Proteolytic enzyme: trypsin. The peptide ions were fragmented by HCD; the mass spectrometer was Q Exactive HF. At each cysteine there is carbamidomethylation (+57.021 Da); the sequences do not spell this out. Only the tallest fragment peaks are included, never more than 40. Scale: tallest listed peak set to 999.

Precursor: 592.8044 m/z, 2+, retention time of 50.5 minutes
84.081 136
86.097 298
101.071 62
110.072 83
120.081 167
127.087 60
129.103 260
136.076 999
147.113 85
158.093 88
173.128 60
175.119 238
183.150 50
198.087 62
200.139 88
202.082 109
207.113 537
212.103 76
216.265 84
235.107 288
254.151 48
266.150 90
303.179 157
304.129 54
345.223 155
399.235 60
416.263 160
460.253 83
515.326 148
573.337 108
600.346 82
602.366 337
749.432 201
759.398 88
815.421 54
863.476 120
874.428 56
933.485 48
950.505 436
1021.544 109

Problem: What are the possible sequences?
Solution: YASNFSVIGAR
ID confidence: high, 99%

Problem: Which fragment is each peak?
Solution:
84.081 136 unknown
86.097 298 Imm-L/I
101.071 62 unknown
110.072 83 unknown
120.081 167 Imm-F
127.087 60 unknown
129.103 260 unknown
136.076 999 Imm-Y
147.113 85 unknown
158.093 88 y1-NH3
173.128 60 unknown
175.119 238 y1
183.150 50 unknown
198.087 62 unknown
200.139 88 unknown
202.082 109 int SN
207.113 537 a2
212.103 76 unknown
216.265 84 unknown
235.107 288 b2
254.151 48 unknown
266.150 90 unknown
303.179 157 y3
304.129 54 b3-H2O
345.223 155 unknown
399.235 60 y4-NH3
416.263 160 y4
460.253 83 unknown
515.326 148 y5
573.337 108 unknown
600.346 82 unknown
602.366 337 y6
749.432 201 y7
759.398 88 unknown
815.421 54 unknown
863.476 120 y8
874.428 56 unknown
933.485 48 y9-NH3
950.505 436 y9
1021.544 109 y10

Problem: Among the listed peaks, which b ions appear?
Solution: b2.

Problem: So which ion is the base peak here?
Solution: That's Imm-Y at m/z 136.076, in other words the immonium ion of tyrosine.